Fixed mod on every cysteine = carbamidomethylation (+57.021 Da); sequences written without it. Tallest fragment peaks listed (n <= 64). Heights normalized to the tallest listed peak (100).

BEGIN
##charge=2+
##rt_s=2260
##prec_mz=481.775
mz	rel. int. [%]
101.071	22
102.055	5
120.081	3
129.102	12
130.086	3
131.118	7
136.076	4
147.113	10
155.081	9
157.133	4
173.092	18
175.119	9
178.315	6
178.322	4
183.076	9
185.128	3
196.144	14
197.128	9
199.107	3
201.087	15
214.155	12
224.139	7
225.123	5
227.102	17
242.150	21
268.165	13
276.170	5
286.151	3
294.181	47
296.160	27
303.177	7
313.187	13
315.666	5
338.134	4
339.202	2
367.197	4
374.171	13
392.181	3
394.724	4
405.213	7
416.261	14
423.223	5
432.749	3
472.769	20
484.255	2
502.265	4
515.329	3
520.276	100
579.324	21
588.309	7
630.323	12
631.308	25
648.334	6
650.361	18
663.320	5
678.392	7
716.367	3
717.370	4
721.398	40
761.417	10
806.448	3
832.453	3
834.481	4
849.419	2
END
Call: QLAAYIQR - near certain, 99%
Calculated monoisotopic mass: 961.5345 Da | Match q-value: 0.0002 | Measured neutral mass: 961.535 Da
What each peak is: [(101.071, "a1"), (136.076, "immonium Y"), (175.119, "y1"), (214.155, "a2"), (224.139, "b2-H2O"), (225.123, "b2-NH3"), (242.150, "b2"), (286.151, "y2-NH3"), (296.160, "b3-NH3"), (303.177, "y2"), (313.187, "b3"), (367.197, "b4-NH3"), (405.213, "int. YIQ"), (416.261, "y3"), (472.769, "prec-H2O++"), (579.324, "y4"), (650.361, "y5"), (721.398, "y6"), (834.481, "y7")]

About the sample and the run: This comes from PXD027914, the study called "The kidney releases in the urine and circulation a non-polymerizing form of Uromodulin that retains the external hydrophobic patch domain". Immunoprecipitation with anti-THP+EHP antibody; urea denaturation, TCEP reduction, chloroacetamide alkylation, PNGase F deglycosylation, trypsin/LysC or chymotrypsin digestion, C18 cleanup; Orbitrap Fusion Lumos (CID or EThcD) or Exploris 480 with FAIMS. Conditions of this sample: organism: Homo sapiens; method: Orbitrap Fusion Lumos, trypsin digest, EThcD. Proteolytic enzyme: trypsin. Fragmentation mode: HCD.